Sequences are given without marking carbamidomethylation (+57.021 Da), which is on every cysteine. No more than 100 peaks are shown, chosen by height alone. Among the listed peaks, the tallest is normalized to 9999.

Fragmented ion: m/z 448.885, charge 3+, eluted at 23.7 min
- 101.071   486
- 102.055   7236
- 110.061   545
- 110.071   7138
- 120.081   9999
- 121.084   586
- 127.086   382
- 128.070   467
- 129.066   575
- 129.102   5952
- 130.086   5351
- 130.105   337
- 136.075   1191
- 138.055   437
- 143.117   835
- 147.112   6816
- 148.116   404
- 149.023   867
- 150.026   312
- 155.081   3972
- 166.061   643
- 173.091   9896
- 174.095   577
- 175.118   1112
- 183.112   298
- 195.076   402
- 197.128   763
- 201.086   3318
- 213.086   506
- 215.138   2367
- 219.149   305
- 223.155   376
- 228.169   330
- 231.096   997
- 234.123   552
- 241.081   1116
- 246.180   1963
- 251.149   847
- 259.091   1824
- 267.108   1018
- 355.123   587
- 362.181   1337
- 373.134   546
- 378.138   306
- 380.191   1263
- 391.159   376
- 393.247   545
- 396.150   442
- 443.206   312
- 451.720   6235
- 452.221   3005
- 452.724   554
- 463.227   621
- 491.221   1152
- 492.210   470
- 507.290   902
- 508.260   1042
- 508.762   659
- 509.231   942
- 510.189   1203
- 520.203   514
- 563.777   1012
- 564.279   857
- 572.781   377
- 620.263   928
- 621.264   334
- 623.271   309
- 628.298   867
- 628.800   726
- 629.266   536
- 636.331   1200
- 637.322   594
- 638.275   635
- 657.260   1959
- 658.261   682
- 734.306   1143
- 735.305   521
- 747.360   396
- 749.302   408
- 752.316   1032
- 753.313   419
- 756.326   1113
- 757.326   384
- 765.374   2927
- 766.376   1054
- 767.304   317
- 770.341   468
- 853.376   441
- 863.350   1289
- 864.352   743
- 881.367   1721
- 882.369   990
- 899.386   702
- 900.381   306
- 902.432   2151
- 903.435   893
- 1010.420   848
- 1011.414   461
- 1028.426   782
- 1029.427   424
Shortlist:
1. AEEIHEENFVK	confident
Molecular formula: C59H89N15O21
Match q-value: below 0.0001
Taxon: Phaeodactylum tricornutum
Peaks accounted for:
  147.11 y1 +K
  246.18 y2 +V
  393.25 y3 +F
  197.13 y3 2+
  507.29 y4 +N
  636.33 y5 +E
  765.37 y6 +E
  902.43 y7 +H
  451.72 y7 2+
  508.26 y8 2+ +I
  572.78 y9 2+ +E
  201.09 b2 +AE
  129.10 y1-H2O
  130.09 y1-NH3
  228.17 y2-H2O
  747.36 y6-H2O
  563.78 y9-H2O 2+
  628.30 y10-H2O 2+
  173.09 a2
  223.16 int IH-CO
  231.10 int EE-CO
  241.08 int EE-H2O
  251.15 int IH
  259.09 int EE
  267.11 int HE
  355.12 int EEN-H2O
  362.18 int EIH-H2O
  373.13 int EEN
  378.14 int HEE-H2O
  380.19 int EIH
  391.16 int ENF
  396.15 int HEE
  509.23 int EEIH
  510.19 int HEEN
  520.20 int EENF
  102.06 E immonium
  110.07 H immonium
  120.08 F immonium
  121.08 F immonium M+1
  130.11 y1-H2O M+1
  148.12 y1 M+1
  174.10 a2 M+1
  452.22 y7 2+ M+1
  452.72 y7 2+ M+2
  508.76 y8 2+ M+1
  564.28 y9-H2O 2+ M+1
  628.80 y10-H2O 2+ M+1
  766.38 y6 M+1
  903.44 y7 M+1

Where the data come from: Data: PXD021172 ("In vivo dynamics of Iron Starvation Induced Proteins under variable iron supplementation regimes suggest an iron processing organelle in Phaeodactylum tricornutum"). Species sampled: Phaeodactylum tricornutum. Protein cleavage by trypsin. Measured on Q Exactive Plus.